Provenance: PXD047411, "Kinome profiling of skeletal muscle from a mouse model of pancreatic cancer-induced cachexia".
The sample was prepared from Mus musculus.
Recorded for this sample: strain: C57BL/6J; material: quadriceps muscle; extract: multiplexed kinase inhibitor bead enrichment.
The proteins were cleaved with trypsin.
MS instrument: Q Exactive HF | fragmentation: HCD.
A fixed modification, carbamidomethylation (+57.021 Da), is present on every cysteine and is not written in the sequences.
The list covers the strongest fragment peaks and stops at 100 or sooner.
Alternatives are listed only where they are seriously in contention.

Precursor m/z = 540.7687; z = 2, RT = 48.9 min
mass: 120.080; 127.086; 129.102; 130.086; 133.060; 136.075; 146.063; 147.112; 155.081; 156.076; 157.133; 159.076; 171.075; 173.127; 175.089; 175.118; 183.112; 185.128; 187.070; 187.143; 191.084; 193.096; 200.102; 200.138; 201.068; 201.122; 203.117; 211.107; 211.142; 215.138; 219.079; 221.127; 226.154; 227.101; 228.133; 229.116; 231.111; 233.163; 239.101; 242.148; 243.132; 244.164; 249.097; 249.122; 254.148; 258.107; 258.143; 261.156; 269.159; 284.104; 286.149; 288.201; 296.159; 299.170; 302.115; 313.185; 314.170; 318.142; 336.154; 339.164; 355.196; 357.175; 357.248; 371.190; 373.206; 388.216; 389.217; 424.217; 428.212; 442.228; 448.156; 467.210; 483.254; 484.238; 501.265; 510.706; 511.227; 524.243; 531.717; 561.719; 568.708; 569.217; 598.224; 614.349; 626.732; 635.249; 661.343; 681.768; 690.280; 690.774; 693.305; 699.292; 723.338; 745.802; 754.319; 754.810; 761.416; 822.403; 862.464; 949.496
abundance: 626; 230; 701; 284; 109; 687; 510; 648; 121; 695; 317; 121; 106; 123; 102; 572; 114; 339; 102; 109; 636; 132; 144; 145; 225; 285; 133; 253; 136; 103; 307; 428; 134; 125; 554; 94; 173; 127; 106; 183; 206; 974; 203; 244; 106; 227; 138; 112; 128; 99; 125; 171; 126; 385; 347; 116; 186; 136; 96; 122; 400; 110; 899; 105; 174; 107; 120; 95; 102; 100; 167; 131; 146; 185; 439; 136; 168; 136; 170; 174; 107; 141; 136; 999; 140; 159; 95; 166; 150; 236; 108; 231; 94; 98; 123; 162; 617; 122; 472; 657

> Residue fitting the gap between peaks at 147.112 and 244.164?
gap=97.052; residue=proline (P); residue mass=97.053

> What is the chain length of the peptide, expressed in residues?
Residue count: 9.

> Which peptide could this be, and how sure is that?
MSTFIQEPK
Reliability: 0.99

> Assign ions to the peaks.
614.349 is y5; 244.164 is y2; 129.102 is y1-H2O; 949.496 is y8; 147.112 is y1; 191.084 is a2; 120.080 is F immonium; 761.416 is y6; 862.464 is y7; 501.265 is y4; 355.196 is y3-H2O; 302.115 is b3-H2O; 219.079 is b2; 130.086 is y1-NH3; 201.068 is b2-H2O; 484.238 is y4-NH3; 373.206 is y3; 483.254 is y4-H2O; 318.142 is int. STF-H2O; 226.154 is y2-H2O; 389.217 is int. FIQ; 371.190 is int. IQE; 336.154 is int. STF